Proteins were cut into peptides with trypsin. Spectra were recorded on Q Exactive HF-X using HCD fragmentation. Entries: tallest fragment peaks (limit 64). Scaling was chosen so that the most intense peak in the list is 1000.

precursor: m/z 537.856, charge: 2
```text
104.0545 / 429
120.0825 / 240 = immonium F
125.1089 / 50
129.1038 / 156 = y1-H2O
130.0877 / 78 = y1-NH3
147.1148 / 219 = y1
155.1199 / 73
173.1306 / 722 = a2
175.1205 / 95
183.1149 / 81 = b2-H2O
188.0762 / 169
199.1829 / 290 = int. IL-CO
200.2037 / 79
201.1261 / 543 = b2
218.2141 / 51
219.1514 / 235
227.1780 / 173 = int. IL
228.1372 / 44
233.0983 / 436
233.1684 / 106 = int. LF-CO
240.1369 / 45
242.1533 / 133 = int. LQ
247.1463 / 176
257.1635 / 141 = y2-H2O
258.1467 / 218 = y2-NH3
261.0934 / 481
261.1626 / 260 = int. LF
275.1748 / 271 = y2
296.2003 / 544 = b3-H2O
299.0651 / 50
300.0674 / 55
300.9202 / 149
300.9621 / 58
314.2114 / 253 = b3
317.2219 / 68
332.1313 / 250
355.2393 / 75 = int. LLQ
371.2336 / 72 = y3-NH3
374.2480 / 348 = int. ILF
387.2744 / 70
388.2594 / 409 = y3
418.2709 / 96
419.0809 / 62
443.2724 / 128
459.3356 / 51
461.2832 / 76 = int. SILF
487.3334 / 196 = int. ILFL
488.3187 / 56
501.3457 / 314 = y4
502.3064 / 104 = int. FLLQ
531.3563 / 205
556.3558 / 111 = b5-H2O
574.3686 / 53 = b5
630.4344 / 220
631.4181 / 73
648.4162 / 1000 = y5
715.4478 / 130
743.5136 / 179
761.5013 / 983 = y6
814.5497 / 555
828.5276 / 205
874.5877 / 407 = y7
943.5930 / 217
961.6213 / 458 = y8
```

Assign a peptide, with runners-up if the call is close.
  LSILFLLQK, probability 99%
Probable second peptide in the scan: MEALVLTGIK [z=2] - b2 261.0934, y3 317.2219, b3 332.1313, y4 418.2709, y5 531.3563, y7 743.5136, y8 814.5497, y9 943.5930